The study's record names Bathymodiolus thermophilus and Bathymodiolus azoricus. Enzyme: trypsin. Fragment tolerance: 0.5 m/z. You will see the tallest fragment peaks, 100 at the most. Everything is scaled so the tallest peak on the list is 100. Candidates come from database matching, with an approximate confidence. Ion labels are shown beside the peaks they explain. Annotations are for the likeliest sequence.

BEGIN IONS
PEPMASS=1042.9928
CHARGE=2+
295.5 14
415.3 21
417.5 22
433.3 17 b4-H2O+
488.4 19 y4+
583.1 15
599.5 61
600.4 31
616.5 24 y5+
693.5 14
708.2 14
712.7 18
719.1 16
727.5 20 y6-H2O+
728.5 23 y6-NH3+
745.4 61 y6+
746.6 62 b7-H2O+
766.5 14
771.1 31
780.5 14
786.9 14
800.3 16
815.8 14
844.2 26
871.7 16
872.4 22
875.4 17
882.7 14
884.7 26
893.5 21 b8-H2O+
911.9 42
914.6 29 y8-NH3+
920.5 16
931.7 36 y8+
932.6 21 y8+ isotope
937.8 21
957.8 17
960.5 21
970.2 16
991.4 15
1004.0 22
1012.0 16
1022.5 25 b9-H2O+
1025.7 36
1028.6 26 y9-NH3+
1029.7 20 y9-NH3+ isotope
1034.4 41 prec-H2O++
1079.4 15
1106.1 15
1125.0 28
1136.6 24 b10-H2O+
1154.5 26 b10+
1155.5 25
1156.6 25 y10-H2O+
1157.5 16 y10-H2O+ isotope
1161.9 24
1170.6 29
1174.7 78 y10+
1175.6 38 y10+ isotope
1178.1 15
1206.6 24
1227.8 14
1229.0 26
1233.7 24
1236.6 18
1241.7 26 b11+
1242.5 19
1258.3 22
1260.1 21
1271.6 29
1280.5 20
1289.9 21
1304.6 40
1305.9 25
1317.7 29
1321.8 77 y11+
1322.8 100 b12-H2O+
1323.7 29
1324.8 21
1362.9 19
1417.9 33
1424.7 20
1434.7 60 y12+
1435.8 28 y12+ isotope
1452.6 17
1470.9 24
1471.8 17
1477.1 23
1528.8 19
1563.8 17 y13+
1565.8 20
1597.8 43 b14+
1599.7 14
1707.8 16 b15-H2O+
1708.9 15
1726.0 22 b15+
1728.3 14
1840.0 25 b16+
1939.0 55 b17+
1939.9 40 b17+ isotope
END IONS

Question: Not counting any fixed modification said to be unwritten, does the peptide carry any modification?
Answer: No, none to report.

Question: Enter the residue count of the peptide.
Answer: 18 residues.

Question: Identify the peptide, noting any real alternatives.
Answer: SESFAELFENSVEQQNVK
ID confidence: confident, 99%

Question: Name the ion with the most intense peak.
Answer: Ion b12-H2O+ is the peak at m/z 1322.8: the first 12 residues (SESFAELFENSV), charge 1+ after loss of water.

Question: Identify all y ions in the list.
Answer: y4, y5, y6, y8, y10, y11, y12 and y13.

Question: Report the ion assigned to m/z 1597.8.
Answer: The m/z 1597.8 peak is b14+, meaning the first 14 residues (SESFAELFENSVEQ), charge 1+.

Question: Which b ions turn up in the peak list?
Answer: b10, b11, b14, b15, b16 and b17.